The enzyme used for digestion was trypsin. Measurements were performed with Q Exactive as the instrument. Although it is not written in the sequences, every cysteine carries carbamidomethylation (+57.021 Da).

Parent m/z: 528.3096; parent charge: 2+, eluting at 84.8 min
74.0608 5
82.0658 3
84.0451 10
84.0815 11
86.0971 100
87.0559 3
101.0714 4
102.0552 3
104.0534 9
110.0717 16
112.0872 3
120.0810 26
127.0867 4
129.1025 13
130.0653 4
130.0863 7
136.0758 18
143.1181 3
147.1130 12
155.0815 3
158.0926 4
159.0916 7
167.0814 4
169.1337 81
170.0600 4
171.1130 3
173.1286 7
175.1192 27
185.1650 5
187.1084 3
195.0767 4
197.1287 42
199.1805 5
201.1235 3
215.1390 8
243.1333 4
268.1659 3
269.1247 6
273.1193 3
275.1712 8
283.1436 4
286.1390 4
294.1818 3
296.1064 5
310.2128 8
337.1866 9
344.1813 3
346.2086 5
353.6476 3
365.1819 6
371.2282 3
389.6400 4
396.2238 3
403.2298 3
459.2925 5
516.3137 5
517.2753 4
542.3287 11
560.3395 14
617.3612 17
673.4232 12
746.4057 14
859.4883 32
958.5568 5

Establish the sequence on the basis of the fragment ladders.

Precursor m/z = 528.3096, charge = 2+, neutral mass = 1054.605 Da.

y ions in order from the C-terminus, measured from water plus a proton (19.018):
y1 175.1192: +156.1014 = R
y3 403.2298: +228.1106 = tentatively D + L/I, or E + V, or M + P, order unknown
y4 516.3137: +113.0839 = L/I
y5 617.3612: +101.0475 = T
y6 746.4057: +129.0445 = E
y7 859.4883: +113.0826 = L/I
y8 958.5568: +99.0685 = V
From the last y ion to the whole peptide (MH+): 97.06 = P

Beginning at a proton (1.007), read the b ions from the N-terminus:
b2 197.1287: +196.1214 = tentatively P + V, order unknown
b3 310.2128: +113.0841 = L/I

That gives PVLETL<gap 228.1106>R; these steps do not settle the rest. L = Leu or Ile.

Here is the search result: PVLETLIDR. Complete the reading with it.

228.1106 Da is ID, whose residues add up to 228.111.
Whole peptide: calculated 1054.602 Da, measured 1054.605.

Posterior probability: 0.99
Assignments: 74.0608 (immonium T), 84.0451 (immonium E-H2O), 86.0971 (immonium L/I), 102.0552 (immonium E), 112.0872 (immonium R-NH3), 158.0926 (y1-NH3), 169.1337 (a2), 175.1192 (y1), 197.1287 (b2), 215.1390 (int(TL)), 243.1333 (int(LE)), 273.1193 (y2-NH3), 310.2128 (b3), 344.1813 (int(LET)), 403.2298 (y3), 516.3137 (y4), 617.3612 (y5), 746.4057 (y6), 859.4883 (y7), 958.5568 (y8)